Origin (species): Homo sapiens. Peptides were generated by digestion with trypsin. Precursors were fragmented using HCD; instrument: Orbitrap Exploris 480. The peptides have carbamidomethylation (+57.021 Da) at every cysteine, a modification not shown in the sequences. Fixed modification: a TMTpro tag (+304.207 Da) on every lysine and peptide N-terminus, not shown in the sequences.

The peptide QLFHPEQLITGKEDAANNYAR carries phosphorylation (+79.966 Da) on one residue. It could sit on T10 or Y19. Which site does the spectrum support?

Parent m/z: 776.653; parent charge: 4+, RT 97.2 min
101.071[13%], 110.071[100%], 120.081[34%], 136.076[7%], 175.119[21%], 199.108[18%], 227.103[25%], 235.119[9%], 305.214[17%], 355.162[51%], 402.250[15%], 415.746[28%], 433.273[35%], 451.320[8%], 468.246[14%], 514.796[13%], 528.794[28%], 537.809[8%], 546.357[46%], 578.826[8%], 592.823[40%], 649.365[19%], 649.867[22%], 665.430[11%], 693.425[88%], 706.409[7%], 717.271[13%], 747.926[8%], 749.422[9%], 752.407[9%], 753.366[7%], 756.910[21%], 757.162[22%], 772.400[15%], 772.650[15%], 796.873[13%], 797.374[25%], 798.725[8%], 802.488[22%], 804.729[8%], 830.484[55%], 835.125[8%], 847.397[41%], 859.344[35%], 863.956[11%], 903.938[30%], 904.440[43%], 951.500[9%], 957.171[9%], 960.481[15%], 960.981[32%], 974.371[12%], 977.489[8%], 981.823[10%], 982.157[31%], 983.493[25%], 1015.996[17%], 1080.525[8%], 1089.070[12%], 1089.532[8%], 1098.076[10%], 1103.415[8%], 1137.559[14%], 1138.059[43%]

What is seen for y5+ at 717.271, y11++ at 796.873 and y7+ at 859.344 fits Y19 and does not fit T10. The modification is assigned to Y19: QLFHPEQLITGKEDAANNY(ph)AR.

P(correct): 0.99
Interpreted peaks: 175.12 y1+ | 717.27 y5+ | 859.34 y7+ | 974.37 y8+ | 1103.42 y9+ | 796.87 y11++ | 847.40 y12++ | 903.94 y13++ | 960.48 y14++ | 1137.56 y17++ | 433.27 b1+ | 546.36 b2+ | 693.43 b3+ | 830.48 b4+ | 415.75 b4++ | 528.79 b6++ | 592.82 b7++ | 649.37 b8++ | 1016.00 y15-NH3++ | 1080.53 y16-NH3++ | 665.43 a3+ | 802.49 a4+ | 772.40 precursor-NH3++++ | 199.11 internal PE-CO | 227.10 internal PE | 235.12 internal HP | 355.16 internal PEQ | 468.25 internal PEQL | 101.07 immonium Q | 110.07 immonium H | 120.08 immonium F | 136.08 immonium Y | 305.21 intact tag | 649.87 b8++ 13C | 772.65 precursor-NH3++++ 13C | 904.44 y13++ 13C | 960.98 y14++ 13C